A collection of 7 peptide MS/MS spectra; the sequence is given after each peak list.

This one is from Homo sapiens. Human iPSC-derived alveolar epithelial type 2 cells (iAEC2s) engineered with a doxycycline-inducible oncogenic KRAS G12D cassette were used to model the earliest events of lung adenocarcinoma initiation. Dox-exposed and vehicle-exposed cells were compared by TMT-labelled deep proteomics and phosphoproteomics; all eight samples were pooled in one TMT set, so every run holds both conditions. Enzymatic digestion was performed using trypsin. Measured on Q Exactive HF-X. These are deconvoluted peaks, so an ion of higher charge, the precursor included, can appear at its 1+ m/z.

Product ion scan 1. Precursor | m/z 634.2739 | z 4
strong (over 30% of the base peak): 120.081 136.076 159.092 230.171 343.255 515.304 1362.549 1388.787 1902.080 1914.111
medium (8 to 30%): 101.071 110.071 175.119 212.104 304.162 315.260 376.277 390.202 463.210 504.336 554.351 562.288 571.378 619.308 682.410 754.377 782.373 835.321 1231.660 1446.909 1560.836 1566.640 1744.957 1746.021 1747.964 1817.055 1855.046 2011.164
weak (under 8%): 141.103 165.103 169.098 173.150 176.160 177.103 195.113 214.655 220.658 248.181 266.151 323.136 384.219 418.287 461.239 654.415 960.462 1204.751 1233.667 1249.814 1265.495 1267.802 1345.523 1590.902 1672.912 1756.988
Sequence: [TMT6plex]-C[Carbamidomethyl]ATGYWGFPNC[Carbamidomethyl]RPC[Carbamidomethyl]DC[Carbamidomethyl]GAR
Reliability: 0.99
Elemental formula: C103[13C]4H157N32[15N]O31S4
Calculated monoisotopic mass: 2533.0711 Da
Explained intensity: 36%
Peaks accounted for:
- 175.119: y1
- 463.210: y4
- 835.321: y7
- 1265.495: y10
- 1362.549: y11
- 1566.640: y13
- 390.202: b1
- 461.239: b2
- 562.288: b3
- 619.308: b4
- 782.373: b5
- 1345.523: y11-NH3
- 754.377: a5
- 120.081: imm. F
- 136.076: imm. Y
- 159.092: imm. W
- 230.171: whole tag

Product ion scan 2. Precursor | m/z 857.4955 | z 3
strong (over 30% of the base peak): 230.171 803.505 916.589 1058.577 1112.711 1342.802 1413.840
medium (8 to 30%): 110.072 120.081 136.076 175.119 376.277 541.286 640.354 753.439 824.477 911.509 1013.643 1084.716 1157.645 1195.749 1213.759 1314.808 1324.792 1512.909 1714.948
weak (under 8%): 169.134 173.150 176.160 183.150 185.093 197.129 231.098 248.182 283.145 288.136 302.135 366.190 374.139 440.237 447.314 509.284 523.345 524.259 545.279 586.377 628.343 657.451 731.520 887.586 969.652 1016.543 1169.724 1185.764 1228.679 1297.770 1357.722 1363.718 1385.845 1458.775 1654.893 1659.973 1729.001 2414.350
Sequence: [TMT6plex]-TK[TMT6plex]DLPVTEAVFSALVTGHAR
Reliability: 0.99
Elemental formula: C110[13C]8H194N28[15N]2O33
Calculated monoisotopic mass: 2569.4634 Da
Explained intensity: 84%
Peaks accounted for:
- 175.119: y1
- 440.237: y4
- 541.286: y5
- 640.354: y6
- 753.439: y7
- 824.477: y8
- 911.509: y9
- 1058.577: y10
- 1157.645: y11
- 1228.679: y12
- 1357.722: y13
- 1458.775: y14
- 1654.893: y16
- 628.343: y18^3
- 803.505: b3
- 916.589: b4
- 1013.643: b5
- 1112.711: b6
- 1213.759: b7
- 1342.802: b8
- 1413.840: b9
- 1512.909: b10
- 1659.973: b11
- 366.190: y3-NH3
- 524.259: y5-NH3
- 1195.749: b7-H2O
- 1324.792: b8-H2O
- 1729.001: b12-H2O
- 1084.716: a6
- 1185.764: a7
- 1314.808: a8
- 1385.845: a9
- 169.134: internal PV-CO
- 197.129: internal PV
- 231.098: internal TE
- 302.135: internal TEA
- 586.377: internal K[TMT6plex]DL
- 110.072: imm. H
- 120.081: imm. F
- 230.171: whole tag

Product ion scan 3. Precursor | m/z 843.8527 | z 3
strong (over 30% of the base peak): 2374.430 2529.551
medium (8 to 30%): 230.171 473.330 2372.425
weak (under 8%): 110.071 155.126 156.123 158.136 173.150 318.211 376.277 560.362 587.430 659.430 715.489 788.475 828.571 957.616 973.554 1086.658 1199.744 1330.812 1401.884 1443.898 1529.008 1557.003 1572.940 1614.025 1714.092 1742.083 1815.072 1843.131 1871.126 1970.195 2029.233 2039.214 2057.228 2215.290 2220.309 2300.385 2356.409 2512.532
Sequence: [TMT6plex]-K[TMT6plex]QIEELK[TMT6plex]GQEVSPK[TMT6plex]
Reliability: 0.99
Elemental formula: C102[13C]16H201N23[15N]4O32
Calculated monoisotopic mass: 2528.5349 Da
Explained intensity: 72%
Peaks accounted for:
- 376.277: y1
- 473.330: y2
- 560.362: y3
- 659.430: y4
- 788.475: y5
- 973.554: y7
- 1330.812: y8
- 1443.898: y9
- 1572.940: y10
- 1815.072: y12
- 587.430: b1
- 715.489: b2
- 828.571: b3
- 957.616: b4
- 1086.658: b5
- 1199.744: b6
- 1557.003: b7
- 1614.025: b8
- 1742.083: b9
- 1871.126: b10
- 1970.195: b11
- 2057.228: b12
- 2039.214: b12-H2O
- 1529.008: a7
- 1714.092: a9
- 1843.131: a10
- 2029.233: a12
- 2529.551: precursor
- 230.171: whole tag

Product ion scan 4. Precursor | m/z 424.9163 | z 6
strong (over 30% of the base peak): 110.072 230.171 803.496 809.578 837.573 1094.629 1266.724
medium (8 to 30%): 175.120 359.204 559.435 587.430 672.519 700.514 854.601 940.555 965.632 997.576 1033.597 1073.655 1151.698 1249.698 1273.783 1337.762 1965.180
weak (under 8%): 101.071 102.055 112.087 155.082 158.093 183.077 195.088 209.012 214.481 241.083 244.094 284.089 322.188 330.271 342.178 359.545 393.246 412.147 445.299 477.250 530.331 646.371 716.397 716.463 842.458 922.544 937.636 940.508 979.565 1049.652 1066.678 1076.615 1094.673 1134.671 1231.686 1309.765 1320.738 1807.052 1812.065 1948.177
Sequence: [TMT6plex]-K[TMT6plex]IHQEGDALPGHSK[TMT6plex]PSR
Reliability: 0.99
Elemental formula: C103[13C]12H189N30[15N]3O31
Calculated monoisotopic mass: 2543.4541 Da
Explained intensity: 83%
Peaks accounted for:
- 175.120: y1
- 359.204: y3
- 716.463: y4
- 803.496: y5
- 940.555: y6
- 997.576: y7
- 1094.629: y8
- 587.430: b1
- 700.514: b2
- 837.573: b3
- 965.632: b4
- 1094.673: b5
- 1151.698: b6
- 1266.724: b7
- 1337.762: b8
- 158.093: y1-NH3
- 342.178: y3-NH3
- 393.246: y5-H2O^2
- 922.544: y6-H2O
- 979.565: y7-H2O
- 1076.615: y8-H2O
- 1134.671: b6-NH3
- 1249.698: b7-NH3
- 1320.738: b8-NH3
- 559.435: a1
- 672.519: a2
- 809.578: a3
- 937.636: a4
- 1066.678: a5
- 1309.765: a8
- 155.082: internal PG
- 195.088: internal GH
- 244.094: internal GDA
- 445.299: internal SK[TMT6plex]
- 101.071: imm. Q
- 102.055: imm. E
- 110.072: imm. H
- 112.087: imm. R-NH3
- 230.171: whole tag

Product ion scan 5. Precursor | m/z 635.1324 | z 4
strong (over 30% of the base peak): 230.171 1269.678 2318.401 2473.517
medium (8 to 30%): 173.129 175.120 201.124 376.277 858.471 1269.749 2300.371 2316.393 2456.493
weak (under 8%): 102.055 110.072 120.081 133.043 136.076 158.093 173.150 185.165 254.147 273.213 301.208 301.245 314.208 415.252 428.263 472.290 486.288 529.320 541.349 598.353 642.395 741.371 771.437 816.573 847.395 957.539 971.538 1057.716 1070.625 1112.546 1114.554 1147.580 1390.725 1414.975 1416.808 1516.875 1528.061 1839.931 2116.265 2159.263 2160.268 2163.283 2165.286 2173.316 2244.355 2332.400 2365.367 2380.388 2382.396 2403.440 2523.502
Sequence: [TMT6plex]-ANAC[Carbamidomethyl]NSVIK[TMT6plex]QLM[Oxidation]K[TMT6plex]K[TMT6plex]
Reliability: 0.90
Elemental formula: C99[13C]16H201N25[15N]4O29S2
Calculated monoisotopic mass: 2536.5005 Da
Explained intensity: 16%
Peaks accounted for:
- 376.277: y1
- 301.208: b1
- 415.252: b2
- 486.288: b3
- 847.395: b6
- 1416.808: b9
- 816.573: y3-CH4SO
- 1057.716: y5-CH4SO
- 1414.975: y6-CH4SO
- 1528.061: y7-CH4SO
- 2173.316: y13-CH4SO
- 273.213: a1
- 133.043: imm. C(cam)
- 230.171: whole tag

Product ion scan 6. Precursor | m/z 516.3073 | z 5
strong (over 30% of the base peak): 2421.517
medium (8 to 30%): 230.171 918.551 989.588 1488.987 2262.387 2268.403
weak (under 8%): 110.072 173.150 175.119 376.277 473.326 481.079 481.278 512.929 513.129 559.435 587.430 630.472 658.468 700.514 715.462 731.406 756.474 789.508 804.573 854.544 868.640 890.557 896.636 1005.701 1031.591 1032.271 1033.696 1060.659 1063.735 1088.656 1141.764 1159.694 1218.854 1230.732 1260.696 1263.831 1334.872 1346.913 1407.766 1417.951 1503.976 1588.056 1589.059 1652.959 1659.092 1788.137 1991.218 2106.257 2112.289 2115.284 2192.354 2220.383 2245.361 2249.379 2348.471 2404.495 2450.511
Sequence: [TMT6plex]-K[TMT6plex]LPVHHFC[Carbamidomethyl]TQRPEIK[TMT6plex]
Reliability: 0.90
Elemental formula: C109[13C]12H196N29[15N]3O27S
Calculated monoisotopic mass: 2576.4982 Da
Explained intensity: 15%
Peaks accounted for:
- 376.277: y1
- 715.462: y4
- 1260.696: y8
- 1407.766: y9
- 587.430: b1
- 700.514: b2
- 896.636: b4
- 1033.696: b5
- 559.435: a1
- 868.640: a4
- 1005.701: a5
- 110.072: imm. H
- 230.171: whole tag

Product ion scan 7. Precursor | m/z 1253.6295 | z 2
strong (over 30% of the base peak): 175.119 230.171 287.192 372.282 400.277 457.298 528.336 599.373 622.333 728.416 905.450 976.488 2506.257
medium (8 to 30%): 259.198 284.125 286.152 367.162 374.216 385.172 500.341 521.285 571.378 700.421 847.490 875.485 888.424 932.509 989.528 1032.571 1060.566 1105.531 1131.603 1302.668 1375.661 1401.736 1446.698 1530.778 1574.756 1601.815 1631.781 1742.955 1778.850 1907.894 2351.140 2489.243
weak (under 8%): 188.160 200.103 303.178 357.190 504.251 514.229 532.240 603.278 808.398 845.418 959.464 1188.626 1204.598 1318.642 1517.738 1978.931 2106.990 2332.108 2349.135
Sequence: [TMT6plex]-GLGAAEFGGAAGNVEAPGETFAQR
Reliability: 0.99
Elemental formula: C106[13C]4H169N30[15N]O36
Calculated monoisotopic mass: 2505.2451 Da
Explained intensity: 93%
Peaks accounted for:
- 175.119: y1
- 303.178: y2
- 374.216: y3
- 521.285: y4
- 622.333: y5
- 808.398: y7
- 905.450: y8
- 976.488: y9
- 1105.531: y10
- 1204.598: y11
- 1318.642: y12
- 1375.661: y13
- 1446.698: y14
- 1517.738: y15
- 1574.756: y16
- 1631.781: y17
- 1778.850: y18
- 1907.894: y19
- 1978.931: y20
- 2106.990: y22
- 287.192: b1
- 400.277: b2
- 457.298: b3
- 528.336: b4
- 599.373: b5
- 728.416: b6
- 875.485: b7
- 932.509: b8
- 989.528: b9
- 1060.566: b10
- 1131.603: b11
- 1188.626: b12
- 1302.668: b13
- 1401.736: b14
- 1530.778: b15
- 1601.815: b16
- 286.152: y2-NH3
- 357.190: y3-NH3
- 888.424: y8-NH3
- 959.464: y9-NH3
- 259.198: a1
- 372.282: a2
- 500.341: a4
- 571.378: a5
- 700.421: a6
- 847.490: a7
- 1032.571: a10
- 2506.257: precursor
- 200.103: internal AQ
- 284.125: internal PGE
- 385.172: internal PGET
- 532.240: internal PGETF
- 603.278: internal PGETFA
- 230.171: whole tag